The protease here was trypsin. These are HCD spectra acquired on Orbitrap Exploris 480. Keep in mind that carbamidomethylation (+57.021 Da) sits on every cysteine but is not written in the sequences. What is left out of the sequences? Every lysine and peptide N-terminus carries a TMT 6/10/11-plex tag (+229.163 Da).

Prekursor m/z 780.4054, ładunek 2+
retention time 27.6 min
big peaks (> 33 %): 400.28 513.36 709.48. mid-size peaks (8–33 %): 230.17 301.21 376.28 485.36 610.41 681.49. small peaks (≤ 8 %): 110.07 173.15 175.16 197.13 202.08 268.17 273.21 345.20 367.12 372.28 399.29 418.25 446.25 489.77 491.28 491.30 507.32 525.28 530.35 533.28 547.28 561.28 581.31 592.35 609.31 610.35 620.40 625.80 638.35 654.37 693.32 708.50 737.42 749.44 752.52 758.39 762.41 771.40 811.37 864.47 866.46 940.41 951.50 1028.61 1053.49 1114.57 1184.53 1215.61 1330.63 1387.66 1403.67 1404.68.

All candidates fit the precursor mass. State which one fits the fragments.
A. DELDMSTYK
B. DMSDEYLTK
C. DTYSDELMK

Result: C, DTYSDELMK.

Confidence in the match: 99%
Peaks accounted for: 376.28 [y1] | 507.32 [y2] | 620.40 [y3] | 749.44 [y4] | 864.47 [y5] | 951.50 [y6] | 1114.57 [y7] | 1215.61 [y8] | 345.20 [b1] | 446.25 [b2] | 609.31 [b3] | 811.37 [b5] | 940.41 [b6] | 1053.49 [b7] | 1184.53 [b8] | 418.25 [a2] | 581.31 [a3] | 771.40 [precursor-H2O++] | 230.17 [whole tag]